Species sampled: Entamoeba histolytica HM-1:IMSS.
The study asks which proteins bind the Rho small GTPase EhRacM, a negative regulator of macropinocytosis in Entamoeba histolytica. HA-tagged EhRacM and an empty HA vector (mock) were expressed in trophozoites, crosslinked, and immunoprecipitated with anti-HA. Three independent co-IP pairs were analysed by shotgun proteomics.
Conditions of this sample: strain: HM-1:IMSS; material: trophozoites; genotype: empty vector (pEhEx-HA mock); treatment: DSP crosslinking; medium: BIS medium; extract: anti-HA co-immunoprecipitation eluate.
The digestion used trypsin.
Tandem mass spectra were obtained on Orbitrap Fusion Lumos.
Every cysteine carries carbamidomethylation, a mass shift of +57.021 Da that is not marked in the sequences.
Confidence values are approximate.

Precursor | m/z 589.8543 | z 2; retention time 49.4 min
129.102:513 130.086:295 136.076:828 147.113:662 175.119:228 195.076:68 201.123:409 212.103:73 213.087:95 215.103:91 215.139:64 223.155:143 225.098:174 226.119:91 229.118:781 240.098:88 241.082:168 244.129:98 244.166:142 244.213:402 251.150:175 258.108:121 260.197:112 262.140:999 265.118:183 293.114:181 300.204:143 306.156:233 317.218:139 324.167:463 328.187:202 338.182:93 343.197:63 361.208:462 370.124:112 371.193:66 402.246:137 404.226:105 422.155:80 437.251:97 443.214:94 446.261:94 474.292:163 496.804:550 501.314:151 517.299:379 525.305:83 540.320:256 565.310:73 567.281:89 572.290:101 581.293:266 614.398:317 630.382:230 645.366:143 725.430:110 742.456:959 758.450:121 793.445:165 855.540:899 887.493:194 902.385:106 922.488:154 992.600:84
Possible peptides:
  VSHLQLVLNR	0.99
Modified residues: none | Elemental formula: C52H91N17O14 | Mass error: +0.8 ppm | Intensity explained: 30% | Backbone bonds with an ion: 8 of 9 | Taxon: Entamoeba histolytica
Fragment assignments:
| m/z | ion |
|---|---|
| 175.119 | y1 |
| 306.156 | b3-H2O |
| 324.167 | b3 |
| 338.182 | internal SHL |
| 402.246 | y3 |
| 437.251 | b4 |
| 496.804 | y8 2+ |
| 501.314 | y4 |
| 540.320 | y9 2+ |
| 565.310 | b5 |
| 614.398 | y5 |
| 725.430 | y6-NH3 |
| 742.456 | y6 |
| 855.540 | y7 |
| 992.600 | y8 |